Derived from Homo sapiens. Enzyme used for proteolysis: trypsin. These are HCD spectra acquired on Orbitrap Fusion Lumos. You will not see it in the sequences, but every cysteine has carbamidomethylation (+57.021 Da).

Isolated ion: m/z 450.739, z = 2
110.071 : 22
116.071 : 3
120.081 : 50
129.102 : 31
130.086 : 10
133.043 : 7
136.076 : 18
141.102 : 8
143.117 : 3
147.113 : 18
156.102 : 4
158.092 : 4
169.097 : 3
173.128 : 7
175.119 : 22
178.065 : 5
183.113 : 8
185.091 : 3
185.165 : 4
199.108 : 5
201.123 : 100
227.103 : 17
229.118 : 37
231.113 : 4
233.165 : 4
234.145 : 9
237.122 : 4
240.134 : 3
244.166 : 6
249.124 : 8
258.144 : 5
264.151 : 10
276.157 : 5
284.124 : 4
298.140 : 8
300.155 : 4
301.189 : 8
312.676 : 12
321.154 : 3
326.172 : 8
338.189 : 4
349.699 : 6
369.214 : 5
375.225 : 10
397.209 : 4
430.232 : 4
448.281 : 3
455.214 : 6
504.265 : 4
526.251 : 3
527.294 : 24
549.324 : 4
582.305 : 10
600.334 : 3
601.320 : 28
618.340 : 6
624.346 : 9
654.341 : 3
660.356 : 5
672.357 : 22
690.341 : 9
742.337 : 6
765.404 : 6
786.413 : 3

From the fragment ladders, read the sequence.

Precursor m/z 450.739 at 2+ works out to 899.463 Da neutral mass.

y series, read from the C-terminus, beginning at water plus a proton (19.018):
y1 147.113: +128.095 = K
y2 276.157: +129.044 = E
y3 375.225: +99.068 = V
y4 504.265: +129.040 = E
y5 601.320: +97.055 = P
y6 672.357: +71.037 = A
End of the y ladder to MH+: 228.11 = possibly D + L/I, or E + V

From the N-terminus, the b series, with one proton (1.007) as its origin:
b2 229.118: +228.111 = possibly D + L/I, or E + V, or M + P
b3 300.155: +71.037 = A
b4 397.209: +97.054 = P
b5 526.251: +129.042 = E
Delta (MH+ - H2O - last b): 356.21 = a gap, left open

Sequence with mass gaps: [gap 228.111]APEVEK.

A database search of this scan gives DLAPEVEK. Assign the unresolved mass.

DL accounts for the 228.111 gap (calc. 228.111).
Total: 899.460 Da calculated, 899.463 Da from the precursor.

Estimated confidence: near certain
Labelled peaks:
y1-H2O	129.102
y1-NH3	130.086
y1	147.113
a2	201.123
b2	229.118
y2-H2O	258.144
y2	276.157
internal APE	298.140
b3	300.155
internal PEV	326.172
a4	369.214
y3	375.225
b4	397.209
internal PEVE	455.214
y4	504.265
b5	526.251
y5	601.320
y6-H2O	654.341
y6	672.357